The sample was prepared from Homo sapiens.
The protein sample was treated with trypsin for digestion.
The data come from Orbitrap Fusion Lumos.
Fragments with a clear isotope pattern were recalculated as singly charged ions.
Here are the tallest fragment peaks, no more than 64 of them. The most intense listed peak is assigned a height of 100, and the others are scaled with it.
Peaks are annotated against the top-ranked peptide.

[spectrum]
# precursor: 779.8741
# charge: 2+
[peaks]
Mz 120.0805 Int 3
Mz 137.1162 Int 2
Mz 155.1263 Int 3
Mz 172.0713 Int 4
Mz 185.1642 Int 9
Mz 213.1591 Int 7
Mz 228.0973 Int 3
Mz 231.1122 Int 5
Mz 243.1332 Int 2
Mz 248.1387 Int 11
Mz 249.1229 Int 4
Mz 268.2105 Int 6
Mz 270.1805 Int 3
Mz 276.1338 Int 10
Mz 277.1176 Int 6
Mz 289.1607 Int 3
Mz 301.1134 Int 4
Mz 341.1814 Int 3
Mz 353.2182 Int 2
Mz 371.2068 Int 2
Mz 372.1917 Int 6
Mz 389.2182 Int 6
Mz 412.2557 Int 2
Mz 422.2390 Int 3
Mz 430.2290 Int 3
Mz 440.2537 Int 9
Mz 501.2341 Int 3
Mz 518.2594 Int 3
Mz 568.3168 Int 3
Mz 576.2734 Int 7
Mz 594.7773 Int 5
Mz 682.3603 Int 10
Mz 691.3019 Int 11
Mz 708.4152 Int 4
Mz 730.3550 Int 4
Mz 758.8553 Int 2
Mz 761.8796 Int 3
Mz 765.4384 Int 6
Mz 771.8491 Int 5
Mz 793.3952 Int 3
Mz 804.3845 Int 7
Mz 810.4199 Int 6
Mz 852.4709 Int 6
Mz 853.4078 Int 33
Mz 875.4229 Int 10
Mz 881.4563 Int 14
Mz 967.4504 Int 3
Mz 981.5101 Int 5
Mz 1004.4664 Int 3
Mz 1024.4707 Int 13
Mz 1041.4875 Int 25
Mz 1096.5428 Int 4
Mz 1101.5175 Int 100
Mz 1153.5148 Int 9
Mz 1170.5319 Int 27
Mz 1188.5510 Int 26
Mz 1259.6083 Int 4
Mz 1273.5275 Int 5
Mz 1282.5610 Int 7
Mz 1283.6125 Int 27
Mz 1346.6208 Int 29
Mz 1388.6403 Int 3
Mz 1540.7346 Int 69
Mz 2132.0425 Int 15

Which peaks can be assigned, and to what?
  155.1263 y_1+ +K[Label:13C(6)15N(2)]
  268.2105 y_2+ +I
  568.3168 y_5+ +QGD
  682.3603 y_6+ +N
  810.4199 y_7+ +Q
  881.4563 y_8+ +A
  1041.4875 y_9+ +C[Carbamidomethyl]
  1170.5319 y_10+ +E
  1283.6125 y_11+ +L
  276.1338 b_2+ +QF
  389.2182 b_3+ +L
  518.2594 b_4+ +E
  137.1162 y_1-H2O+
  793.3952 y_7-NH3+
  371.2068 b_3-H2O+
  372.1917 b_3-NH3+
  501.2341 b_4-NH3+
  1273.5275 b_11-H2O+
  248.1387 a_2+
  301.1134 int QGD
  120.0805 immonium F

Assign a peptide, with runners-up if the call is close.
#1 QFLEC[Carbamidomethyl]AQNQGDIK[Label:13C(6)15N(2)] [0.99]